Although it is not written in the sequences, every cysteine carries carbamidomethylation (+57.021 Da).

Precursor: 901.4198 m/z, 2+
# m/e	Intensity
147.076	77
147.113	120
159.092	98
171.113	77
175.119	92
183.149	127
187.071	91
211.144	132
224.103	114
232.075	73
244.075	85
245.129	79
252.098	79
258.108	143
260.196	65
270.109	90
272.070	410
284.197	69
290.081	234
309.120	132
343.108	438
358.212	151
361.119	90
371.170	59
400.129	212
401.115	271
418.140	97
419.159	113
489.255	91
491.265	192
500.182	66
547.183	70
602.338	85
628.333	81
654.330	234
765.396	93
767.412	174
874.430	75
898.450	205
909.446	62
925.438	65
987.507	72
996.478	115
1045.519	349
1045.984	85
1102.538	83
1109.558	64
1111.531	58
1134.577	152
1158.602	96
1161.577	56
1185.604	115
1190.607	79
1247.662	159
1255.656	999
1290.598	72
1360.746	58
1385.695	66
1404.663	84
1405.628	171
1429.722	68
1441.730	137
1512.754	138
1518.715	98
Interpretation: ECAGEPLFMLYCAIK - 99%
Chemical formula: C80H124N18O23S3; Monoisotopic mass: 1800.8249 Da; Matched intensity: 61%; Bonds covered: 12 of 14; Stretches of unproven order: E1-C2, C12-A13
Interpreted peaks: 147.113 -> y1 | 183.149 -> PL-CO internal | 187.071 -> GE internal | 211.144 -> PL internal | 232.075 -> CA internal | 258.108 -> AGE internal | 260.196 -> y2 | 272.070 -> b2-H2O | 290.081 -> b2 | 343.108 -> b3-H2O | 358.212 -> PLF internal | 361.119 -> b3 | 400.129 -> b4-H2O | 418.140 -> b4 | 489.255 -> PLFM internal | 491.265 -> y4 | 547.183 -> b5 | 602.338 -> PLFML internal | 628.333 -> y10²⁺ | 654.330 -> y5 | 765.396 -> PLFMLY internal | 767.412 -> y6 | 898.450 -> y7 | 1045.519 -> y8 | 1158.602 -> y9 | 1255.656 -> y10 | 1441.730 -> y12 | 1512.754 -> y13

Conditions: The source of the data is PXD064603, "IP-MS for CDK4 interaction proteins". Source species: Homo sapiens. Experimental condition: strain: HEK-293T; material: cells; genotype: Flag empty vector; treatment: anti-Flag immunoprecipitation; time: 48 h after transfection; extract: Flag M2-agarose pull-down, SDS-PAGE. Protease used: trypsin. MS2 spectra: HCD, acquired on Orbitrap Fusion Lumos.